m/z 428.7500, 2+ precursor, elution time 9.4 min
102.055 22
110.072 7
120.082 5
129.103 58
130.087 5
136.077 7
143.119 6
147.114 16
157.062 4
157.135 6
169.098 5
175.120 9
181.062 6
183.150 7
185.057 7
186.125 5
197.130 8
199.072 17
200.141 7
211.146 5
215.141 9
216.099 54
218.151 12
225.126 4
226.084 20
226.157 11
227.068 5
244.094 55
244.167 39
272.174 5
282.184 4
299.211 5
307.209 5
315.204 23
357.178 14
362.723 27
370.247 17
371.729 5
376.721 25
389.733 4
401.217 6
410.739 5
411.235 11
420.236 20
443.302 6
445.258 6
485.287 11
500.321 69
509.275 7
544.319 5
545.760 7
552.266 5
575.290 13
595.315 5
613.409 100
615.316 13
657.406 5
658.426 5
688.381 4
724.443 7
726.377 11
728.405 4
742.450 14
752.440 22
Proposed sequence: NELGKAPK
Confidence: confident, 99%
Mods: none | Bond coverage: 7 of 7 | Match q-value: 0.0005 | Specificity: one end was not made by the enzyme | Residues the ladder does not order: none
Ions assigned:
102.055 22 E immonium
110.072 7 n/a
120.082 5 n/a
129.103 58 y1-H2O
130.087 5 y1-NH3
136.077 7 n/a
143.119 6 n/a
147.114 16 y1
157.062 4 n/a
157.135 6 n/a
169.098 5 internal AP
175.120 9 n/a
181.062 6 n/a
183.150 7 n/a
185.057 7 n/a
186.125 5 internal GK
197.130 8 n/a
199.072 17 n/a
200.141 7 internal KA
211.146 5 n/a
215.141 9 n/a
216.099 54 a2
218.151 12 n/a
225.126 4 n/a
226.084 20 b2-H2O
226.157 11 y2-H2O
227.068 5 b2-NH3
244.094 55 b2
244.167 39 y2
272.174 5 n/a
282.184 4 n/a
299.211 5 internal LGK
307.209 5 y6++
315.204 23 y3
357.178 14 b3
362.723 27 y7-H2O++
370.247 17 internal LGKA
371.729 5 y7++
376.721 25 n/a
389.733 4 n/a
401.217 6 n/a
410.739 5 n/a
411.235 11 n/a
420.236 20 prec-NH3++
443.302 6 y4
445.258 6 n/a
485.287 11 n/a
500.321 69 y5
509.275 7 n/a
544.319 5 n/a
545.760 7 n/a
552.266 5 n/a
575.290 13 n/a
595.315 5 b6-H2O
613.409 100 y6
615.316 13 n/a
657.406 5 n/a
658.426 5 n/a
688.381 4 n/a
724.443 7 y7-H2O
726.377 11 n/a
728.405 4 n/a
742.450 14 y7
752.440 22 n/a

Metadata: Sampled organism(s): Acididesulfobacillus acetoxydans. Sample conditions: strain: DSM 29876; material: cells; medium: anoxic basal medium with glycerol and yeast extract; time: mid-exponential phase; treatment: sulfate as electron acceptor (20 mM sulfate). The protein sample was treated with trypsin for digestion. Tandem mass spectra were obtained on Orbitrap Exploris 480 by means of HCD fragmentation.